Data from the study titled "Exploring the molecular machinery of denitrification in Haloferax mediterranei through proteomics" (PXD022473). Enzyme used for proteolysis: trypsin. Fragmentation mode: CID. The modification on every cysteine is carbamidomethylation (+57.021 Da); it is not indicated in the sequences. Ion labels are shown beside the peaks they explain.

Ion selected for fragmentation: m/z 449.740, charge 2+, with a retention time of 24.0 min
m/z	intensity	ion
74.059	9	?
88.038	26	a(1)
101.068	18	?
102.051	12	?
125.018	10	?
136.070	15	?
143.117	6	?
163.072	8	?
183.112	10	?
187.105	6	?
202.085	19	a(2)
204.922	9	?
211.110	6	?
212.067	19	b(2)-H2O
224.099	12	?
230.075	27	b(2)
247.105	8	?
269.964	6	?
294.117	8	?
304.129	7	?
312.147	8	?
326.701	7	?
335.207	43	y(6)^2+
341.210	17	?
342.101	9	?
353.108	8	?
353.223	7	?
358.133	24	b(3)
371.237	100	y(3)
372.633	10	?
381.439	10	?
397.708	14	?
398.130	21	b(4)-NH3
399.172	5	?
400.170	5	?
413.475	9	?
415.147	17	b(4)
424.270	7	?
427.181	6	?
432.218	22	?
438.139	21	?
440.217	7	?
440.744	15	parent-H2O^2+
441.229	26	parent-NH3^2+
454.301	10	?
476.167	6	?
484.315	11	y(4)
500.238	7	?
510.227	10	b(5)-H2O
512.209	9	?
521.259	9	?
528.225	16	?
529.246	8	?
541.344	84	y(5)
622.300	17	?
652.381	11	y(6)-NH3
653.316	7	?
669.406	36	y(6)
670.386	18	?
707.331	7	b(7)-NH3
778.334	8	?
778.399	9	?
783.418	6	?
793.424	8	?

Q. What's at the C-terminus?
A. Arginine, written R.

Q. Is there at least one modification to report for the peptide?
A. None.

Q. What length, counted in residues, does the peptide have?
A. 8 residues long.

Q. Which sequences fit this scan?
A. DNQGIPVR (95%)

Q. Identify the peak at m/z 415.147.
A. m/z 415.147 is due to b(4), that is, the first 4 residues (DNQG), charge 1+.

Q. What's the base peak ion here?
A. It is y(3) at m/z 371.237: the last 3 residues (PVR), charge 1+.

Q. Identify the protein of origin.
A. Elongation factor 2 (tef2, I3R1H0), residues 450 to 457.